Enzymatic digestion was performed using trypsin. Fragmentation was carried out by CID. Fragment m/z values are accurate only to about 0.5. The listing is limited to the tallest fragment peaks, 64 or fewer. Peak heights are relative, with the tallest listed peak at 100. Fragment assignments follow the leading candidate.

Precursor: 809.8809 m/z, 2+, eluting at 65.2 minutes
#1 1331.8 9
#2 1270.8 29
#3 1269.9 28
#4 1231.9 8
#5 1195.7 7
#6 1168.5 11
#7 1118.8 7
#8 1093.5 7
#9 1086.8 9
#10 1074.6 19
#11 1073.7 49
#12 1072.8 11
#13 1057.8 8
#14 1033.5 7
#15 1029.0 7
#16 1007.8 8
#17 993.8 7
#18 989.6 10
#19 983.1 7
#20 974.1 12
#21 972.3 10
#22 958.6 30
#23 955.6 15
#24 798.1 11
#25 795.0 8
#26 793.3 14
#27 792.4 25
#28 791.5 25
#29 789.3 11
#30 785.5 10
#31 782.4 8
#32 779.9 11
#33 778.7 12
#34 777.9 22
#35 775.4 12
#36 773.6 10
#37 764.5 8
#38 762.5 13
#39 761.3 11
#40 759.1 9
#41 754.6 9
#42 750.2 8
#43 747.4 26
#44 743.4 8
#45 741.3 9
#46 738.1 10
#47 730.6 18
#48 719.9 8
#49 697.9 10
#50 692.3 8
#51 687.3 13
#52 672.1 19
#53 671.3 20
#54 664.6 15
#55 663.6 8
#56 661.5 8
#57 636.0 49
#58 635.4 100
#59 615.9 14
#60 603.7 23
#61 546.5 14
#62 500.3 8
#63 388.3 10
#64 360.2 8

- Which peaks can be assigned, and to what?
  y3 +VNR 388.3
y5 +YL 664.6
y7 +FM[Oxidation] 958.6
y8 +D 1073.7
y10 +PV 1269.9
y10^2+ 635.4
b5 546.5
b6 +D 661.5
b8 +FM[Oxidation] 955.6
b9 +Y 1118.8
y8 13C 1074.6

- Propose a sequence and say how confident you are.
  YGEPVDFM[Oxidation]YLVNR (confident, 99%)

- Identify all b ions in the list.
  b5, b6, b8 and b9.

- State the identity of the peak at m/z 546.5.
  It is b5 at m/z 546.5: the first 5 residues (YGEPV), charge 1+.